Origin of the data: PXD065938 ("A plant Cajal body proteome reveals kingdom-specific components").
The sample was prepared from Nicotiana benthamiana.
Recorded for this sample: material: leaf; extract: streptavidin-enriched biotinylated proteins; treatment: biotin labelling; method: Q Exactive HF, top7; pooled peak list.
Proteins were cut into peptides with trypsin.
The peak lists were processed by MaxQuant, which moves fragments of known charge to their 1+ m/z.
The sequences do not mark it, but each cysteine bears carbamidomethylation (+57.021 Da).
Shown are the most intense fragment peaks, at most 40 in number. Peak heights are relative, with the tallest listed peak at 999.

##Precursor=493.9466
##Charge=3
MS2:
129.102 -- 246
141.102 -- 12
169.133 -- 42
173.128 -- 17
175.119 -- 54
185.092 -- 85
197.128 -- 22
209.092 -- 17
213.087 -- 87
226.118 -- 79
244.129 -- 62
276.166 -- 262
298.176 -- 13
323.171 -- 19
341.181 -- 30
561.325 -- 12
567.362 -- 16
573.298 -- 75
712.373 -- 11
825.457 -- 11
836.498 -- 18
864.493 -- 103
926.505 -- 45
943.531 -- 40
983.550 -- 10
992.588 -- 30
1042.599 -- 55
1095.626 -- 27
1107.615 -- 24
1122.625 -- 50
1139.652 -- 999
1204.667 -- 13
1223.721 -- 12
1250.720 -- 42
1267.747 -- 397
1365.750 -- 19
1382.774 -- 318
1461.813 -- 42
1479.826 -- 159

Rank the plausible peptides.
PDKPVTLRPAETR [99%]

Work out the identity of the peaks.
169.133 [internal PV-CO]; 175.119 [y1]; 185.092 [a2]; 197.128 [internal PV]; 213.087 [b2]; 244.129 [internal DK]; 276.166 [y2]; 298.176 [internal PVT]; 323.171 [b3-H2O]; 341.181 [b3]; 561.325 [y10-H2O^2]; 567.362 [internal PVTLR]; 573.298 [y5]; 712.373 [y6-NH3]; 825.457 [y7-NH3]; 926.505 [y8-NH3]; 943.531 [y8]; 1042.599 [y9]; 1122.625 [y10-NH3]; 1139.652 [y10]; 1204.667 [b11]; 1250.720 [y11-NH3]; 1267.747 [y11]; 1365.750 [y12-NH3]; 1382.774 [y12]; 1479.826 [prec]

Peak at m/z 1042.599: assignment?
Ion: y9. m/z: 1042.599. Corresponds to the last 9 residues (VTLRPAETR), charge 1+.

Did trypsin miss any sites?
None present.